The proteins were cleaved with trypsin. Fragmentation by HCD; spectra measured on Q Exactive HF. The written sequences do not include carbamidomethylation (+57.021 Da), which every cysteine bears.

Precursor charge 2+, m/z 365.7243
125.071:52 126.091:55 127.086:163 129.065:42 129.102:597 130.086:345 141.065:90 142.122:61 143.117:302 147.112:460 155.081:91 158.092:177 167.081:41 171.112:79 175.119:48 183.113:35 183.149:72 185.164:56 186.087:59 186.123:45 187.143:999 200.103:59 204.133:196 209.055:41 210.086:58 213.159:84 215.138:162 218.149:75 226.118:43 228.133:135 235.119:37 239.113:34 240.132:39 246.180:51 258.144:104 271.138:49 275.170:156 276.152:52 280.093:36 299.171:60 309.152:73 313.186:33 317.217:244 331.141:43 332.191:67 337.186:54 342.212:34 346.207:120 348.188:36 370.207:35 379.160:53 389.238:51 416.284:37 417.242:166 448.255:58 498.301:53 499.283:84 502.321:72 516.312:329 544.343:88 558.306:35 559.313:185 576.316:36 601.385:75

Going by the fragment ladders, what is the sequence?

Precursor (2+) at m/z 365.7243: neutral mass 729.434 Da.

y ions in order from the C-terminus, measured from water plus a proton (19.018):
y1 147.112: +128.094 = K
y2 218.149: +71.037 = A
y3 275.170: +57.021 = G
y4 346.207: +71.037 = A
y5 417.242: +71.035 = A
y6 516.312: +99.070 = V
Gap from the last y ion to MH+: 214.13 = a gap that could be L/I + T

These singly charged ions give only part of the sequence: {214.13}VAAGAK.

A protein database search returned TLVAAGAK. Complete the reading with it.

Gap 214.13 -> TL (214.132)
The whole peptide comes to 729.438 Da, against 729.434 measured.

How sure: 99%
Fragment ions: 129.065 [int. AG]; 129.102 [y1-H2O]; 130.086 [y1-NH3]; 143.117 [int. VA-CO]; 147.112 [y1]; 171.112 [int. VA]; 185.164 [int. LV-CO]; 187.143 [a2]; 200.103 [int. AAG]; 213.159 [int. LV]; 215.138 [b2]; 218.149 [y2]; 258.144 [y3-NH3]; 271.138 [int. AAGA]; 275.170 [y3]; 299.171 [int. VAAG]; 346.207 [y4]; 417.242 [y5]; 499.283 [y6-NH3]; 516.312 [y6]